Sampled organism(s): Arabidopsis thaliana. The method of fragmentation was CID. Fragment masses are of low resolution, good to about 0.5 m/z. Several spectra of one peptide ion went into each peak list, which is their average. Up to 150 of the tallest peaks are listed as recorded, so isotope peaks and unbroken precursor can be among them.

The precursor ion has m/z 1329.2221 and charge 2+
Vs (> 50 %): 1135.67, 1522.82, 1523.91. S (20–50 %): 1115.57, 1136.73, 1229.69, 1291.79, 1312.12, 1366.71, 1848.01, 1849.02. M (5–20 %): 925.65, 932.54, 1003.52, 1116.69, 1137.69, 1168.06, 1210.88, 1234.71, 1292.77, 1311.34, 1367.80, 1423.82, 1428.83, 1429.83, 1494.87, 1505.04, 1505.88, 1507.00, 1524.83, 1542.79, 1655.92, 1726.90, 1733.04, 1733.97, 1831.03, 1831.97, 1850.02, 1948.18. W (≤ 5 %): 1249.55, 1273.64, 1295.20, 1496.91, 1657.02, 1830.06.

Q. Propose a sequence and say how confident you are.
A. [iTRAQ8plex]-FGFFQAINHGVPLDVMEK[iTRAQ8plex]
Estimated confidence: 0.99

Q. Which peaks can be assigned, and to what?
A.
* 925.65 = y5
* 1115.57 = b7
* 1116.69 = b7 isotope
* 1135.67 = y7
* 1136.73 = y7 isotope
* 1229.69 = b8
* 1234.71 = y8
* 1273.64 = y9-H2O
* 1291.79 = y9
* 1292.77 = y9 isotope
* 1366.71 = b9
* 1367.80 = b9 isotope
* 1423.82 = b10
* 1428.83 = y10
* 1429.83 = y10 isotope
* 1494.87 = a11
* 1505.88 = b11-NH3
* 1507.00 = b11-NH3 isotope
* 1522.82 = b11
* 1523.91 = b11 isotope
* 1542.79 = y11
* 1655.92 = y12
* 1657.02 = y12 isotope
* 1726.90 = y13
* 1733.04 = b13
* 1733.97 = b13 isotope
* 1830.06 = b14-H2O
* 1831.03 = b14-NH3
* 1831.97 = b14-NH3 isotope
* 1848.01 = b14
* 1849.02 = b14 isotope

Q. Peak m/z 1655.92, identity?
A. The ion observed at m/z 1655.92 is y12. It represents the last 12 residues (INHGVPLDVMEK), charge 1+.